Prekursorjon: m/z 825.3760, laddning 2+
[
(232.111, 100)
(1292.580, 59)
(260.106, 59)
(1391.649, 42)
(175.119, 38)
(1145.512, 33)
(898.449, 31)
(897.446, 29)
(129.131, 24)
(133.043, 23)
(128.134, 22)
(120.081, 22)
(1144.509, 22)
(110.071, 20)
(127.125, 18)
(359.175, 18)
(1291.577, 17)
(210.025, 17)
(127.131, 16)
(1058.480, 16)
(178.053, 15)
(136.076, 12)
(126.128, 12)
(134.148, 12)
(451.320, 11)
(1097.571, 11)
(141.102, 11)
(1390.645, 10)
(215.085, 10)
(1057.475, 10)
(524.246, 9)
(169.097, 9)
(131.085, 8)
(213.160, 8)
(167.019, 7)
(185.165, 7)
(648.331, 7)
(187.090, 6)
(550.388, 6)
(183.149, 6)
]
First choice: C(cam)VVFSC(cam)PLYSFDR - 99%
Modifications: carbamidomethylation on C1 and carbamidomethylation on C6
Formula: C74H108N18O21S2
Matched intensity: 49%
Cleavages seen: 7 of 12
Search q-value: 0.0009
Organism: Mus musculus
Neutral mass: 1648.737 Da
Residues whose order the peaks leave open: C1-V2, P7-Y9, S10-D12
Annotation: 175.12 is y1; 524.25 is y4; 897.45 is y7; 1057.48 is y8; 1144.51 is y9; 1291.58 is y10; 1390.65 is y11; 260.11 is b2; 359.18 is b3; 133.04 is a1; 232.11 is a2; 120.08 is imm F; 136.08 is imm Y; 898.45 is y7 isotope

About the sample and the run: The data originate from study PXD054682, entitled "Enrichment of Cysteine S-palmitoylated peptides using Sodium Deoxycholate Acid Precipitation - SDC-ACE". The study's record names Acyrthosiphon pisum and Mus musculus. The study introduces SDC-ACE, an enrichment method for S-palmitoylated peptides based on their co-precipitation with sodium deoxycholate under acidic conditions. It is applied to mouse brain, to six mouse tissues compared by TMTpro labelling, and to brains of diabetic db/db mice versus wild type. Sample conditions: material: tissue membrane protein fraction (pooled TMT mix of six tissues); tmt channels: kidney, heart, brain, liver, brown adipose tissue, white adipose tissue (2 replicates each), tissue mixture; extract: SDC-ACE enriched de-palmitoylated peptides; method: TMTpro labelling, high pH RP fractionation, Orbitrap Exploris 480, HCD; fraction: high pH fraction 01. Proteins were digested with trypsin. The data were collected using HCD fragmentation.